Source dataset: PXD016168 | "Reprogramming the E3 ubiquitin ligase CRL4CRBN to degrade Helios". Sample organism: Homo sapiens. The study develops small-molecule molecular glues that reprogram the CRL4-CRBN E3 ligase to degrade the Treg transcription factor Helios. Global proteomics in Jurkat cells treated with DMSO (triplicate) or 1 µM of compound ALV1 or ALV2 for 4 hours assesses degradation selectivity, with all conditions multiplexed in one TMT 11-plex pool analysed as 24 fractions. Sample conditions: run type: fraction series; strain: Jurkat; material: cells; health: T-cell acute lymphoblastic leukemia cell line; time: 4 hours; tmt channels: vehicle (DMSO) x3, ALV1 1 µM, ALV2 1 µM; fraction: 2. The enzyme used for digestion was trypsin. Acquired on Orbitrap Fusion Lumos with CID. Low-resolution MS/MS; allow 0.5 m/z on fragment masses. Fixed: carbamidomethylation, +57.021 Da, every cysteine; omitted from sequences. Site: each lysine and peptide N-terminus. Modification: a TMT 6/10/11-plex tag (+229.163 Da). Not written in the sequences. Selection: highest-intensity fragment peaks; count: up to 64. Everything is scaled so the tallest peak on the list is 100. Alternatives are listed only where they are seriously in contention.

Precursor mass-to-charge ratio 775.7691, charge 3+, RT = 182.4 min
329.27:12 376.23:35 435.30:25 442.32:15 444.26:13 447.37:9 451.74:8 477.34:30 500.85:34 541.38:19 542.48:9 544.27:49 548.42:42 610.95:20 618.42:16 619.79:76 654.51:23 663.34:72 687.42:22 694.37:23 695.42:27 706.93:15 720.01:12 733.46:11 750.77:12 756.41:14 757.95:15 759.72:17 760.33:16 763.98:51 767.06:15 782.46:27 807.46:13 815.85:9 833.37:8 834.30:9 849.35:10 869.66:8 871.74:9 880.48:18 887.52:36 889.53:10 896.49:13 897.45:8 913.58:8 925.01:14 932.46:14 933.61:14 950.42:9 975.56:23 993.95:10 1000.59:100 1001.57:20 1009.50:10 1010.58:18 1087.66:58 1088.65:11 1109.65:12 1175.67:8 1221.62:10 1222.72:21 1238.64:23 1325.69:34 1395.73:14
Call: STVGLSLISPNNMSFATK
Probability correct: 99%
Mods: only the fixed ones; Molecular formula: C97[13C]8H175N23[15N]2O31S; Intensity explained: 64%; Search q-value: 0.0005; Protein: SCL-interrupting locus protein (STIL, Q15468); Taxon: Homo sapiens; Residues whose order the peaks leave open: S1-L5, S6-L7, P10-N12
What each peak is: 376.23 is y1, 477.34 is y2, 500.85 is b8^2, 544.27 is b9^2, 548.42 is y3, 610.95 is y9-H2O^2, 619.79 is y9^2, 654.51 is y10-H2O^2, 663.34 is y10^2, 687.42 is b5, 695.42 is y4, 706.93 is b12^2, 720.01 is y11^2, 756.41 is b6-H2O, 782.46 is y5, 815.85 is b14^2, 880.48 is b15-H2O^2, 887.52 is b7, 889.53 is b15^2, 913.58 is y6, 925.01 is b16^2, 975.56 is b17^2, 1000.59 is b8, 1001.57 is b8 isotope, 1009.50 is y7-H2O, 1087.66 is b9, 1088.65 is b9 isotope, 1221.62 is y9-NH3, 1238.64 is y9, 1325.69 is y10